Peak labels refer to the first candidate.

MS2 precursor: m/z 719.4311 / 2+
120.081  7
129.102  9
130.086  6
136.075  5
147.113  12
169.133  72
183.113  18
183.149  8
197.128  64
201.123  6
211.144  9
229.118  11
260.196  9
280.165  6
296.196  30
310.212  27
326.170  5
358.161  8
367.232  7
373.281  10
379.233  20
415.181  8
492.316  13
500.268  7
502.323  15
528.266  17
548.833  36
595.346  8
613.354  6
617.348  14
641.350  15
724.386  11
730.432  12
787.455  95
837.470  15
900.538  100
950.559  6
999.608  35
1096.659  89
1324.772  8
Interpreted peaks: y1 at 147.113, y2 at 260.196, y3 at 373.281, y4 at 502.323, y5 at 617.348, y6 at 730.432, y7 at 787.455, y8 at 900.538, y9 at 999.608, y10 at 1096.659, y10^2 at 548.833, y12 at 1324.772, b2 at 229.118, y1-H2O at 129.102, y1-NH3 at 130.086, a2 at 201.123, int. PV-CO at 169.133, int. LP-CO at 183.149, int. PV at 197.128, int. LP at 211.144, int. LPV at 310.212, int. S[Formyl]LP at 326.170, int. LDE at 358.161, int. PVIG at 367.232, int. GLDE at 415.181, int. PVIGLD at 595.346
Top candidate: IS[Formyl]LPVIGLDELLK 25%; alternatively [Formyl]-ISLPVIGLDELLK 10%
Measured neutral mass: 1436.848 Da

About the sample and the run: In terms of species, the sample is from Mus musculus. Recorded for this sample: genotype: wild type; material: skeletal muscle; extract: integral membrane fraction (carbonate-extracted); time: adult. The proteins underwent trypsin digestion.